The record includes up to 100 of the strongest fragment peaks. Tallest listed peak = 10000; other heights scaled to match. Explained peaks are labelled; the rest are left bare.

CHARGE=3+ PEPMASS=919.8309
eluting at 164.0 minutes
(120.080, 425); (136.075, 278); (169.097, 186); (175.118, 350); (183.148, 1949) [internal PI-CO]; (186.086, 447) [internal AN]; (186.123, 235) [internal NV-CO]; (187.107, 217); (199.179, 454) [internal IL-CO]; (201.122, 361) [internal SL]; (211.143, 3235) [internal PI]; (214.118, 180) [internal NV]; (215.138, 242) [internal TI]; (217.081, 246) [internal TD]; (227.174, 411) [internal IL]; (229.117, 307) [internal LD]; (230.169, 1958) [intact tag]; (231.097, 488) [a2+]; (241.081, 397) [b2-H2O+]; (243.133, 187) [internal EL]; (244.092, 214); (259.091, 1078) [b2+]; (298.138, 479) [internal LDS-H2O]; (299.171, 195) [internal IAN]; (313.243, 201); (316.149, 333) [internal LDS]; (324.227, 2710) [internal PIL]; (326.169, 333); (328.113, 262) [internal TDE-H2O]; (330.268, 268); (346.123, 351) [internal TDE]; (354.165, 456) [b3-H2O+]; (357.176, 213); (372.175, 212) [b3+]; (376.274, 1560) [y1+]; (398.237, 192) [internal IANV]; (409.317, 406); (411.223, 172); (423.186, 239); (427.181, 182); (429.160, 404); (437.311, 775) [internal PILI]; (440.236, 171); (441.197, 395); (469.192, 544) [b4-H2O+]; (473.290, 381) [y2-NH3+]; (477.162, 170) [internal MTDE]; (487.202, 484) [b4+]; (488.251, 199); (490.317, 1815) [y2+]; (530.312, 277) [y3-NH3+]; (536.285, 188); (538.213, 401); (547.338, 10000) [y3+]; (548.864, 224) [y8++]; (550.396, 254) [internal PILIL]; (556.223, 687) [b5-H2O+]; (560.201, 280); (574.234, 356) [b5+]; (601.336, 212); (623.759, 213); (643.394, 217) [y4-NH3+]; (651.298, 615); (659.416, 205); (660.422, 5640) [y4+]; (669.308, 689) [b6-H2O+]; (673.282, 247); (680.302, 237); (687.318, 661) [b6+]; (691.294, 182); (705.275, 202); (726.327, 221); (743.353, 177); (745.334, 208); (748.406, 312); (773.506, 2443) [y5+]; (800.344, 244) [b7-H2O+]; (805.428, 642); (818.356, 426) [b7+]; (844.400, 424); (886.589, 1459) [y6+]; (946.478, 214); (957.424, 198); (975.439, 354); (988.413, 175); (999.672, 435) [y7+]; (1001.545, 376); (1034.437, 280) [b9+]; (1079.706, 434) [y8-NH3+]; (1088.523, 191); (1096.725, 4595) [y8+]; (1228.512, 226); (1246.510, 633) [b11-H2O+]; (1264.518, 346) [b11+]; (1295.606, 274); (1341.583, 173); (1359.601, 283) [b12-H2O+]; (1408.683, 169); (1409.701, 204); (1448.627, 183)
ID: EELDSLMTDETIANVPILILGNK[+229.1629]
Estimated confidence: 99%
Alternative assignments: nothing close
Modifications: a TMT 6/10/11-plex tag on K23; Calculated mass: 2756.4721 Da; Mass error: -0.4 ppm; Share of listed intensity explained: 81%; Backbone bonds with an ion: 16 of 22; Source protein: small monomeric GTPase (SAR1B, A0ABI7ZJK9); Position in protein: 113-135; Precursor neutral mass: 2756.471 Da; Residues whose order the peaks leave open: T8-D9, E10-T11, I12-V15

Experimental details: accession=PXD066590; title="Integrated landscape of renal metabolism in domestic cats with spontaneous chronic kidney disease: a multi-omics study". The sample was sourced from Felis catus. Sample details: material: kidney cortex. Digested with trypsin. What were the spectra measured on? Orbitrap Fusion Lumos.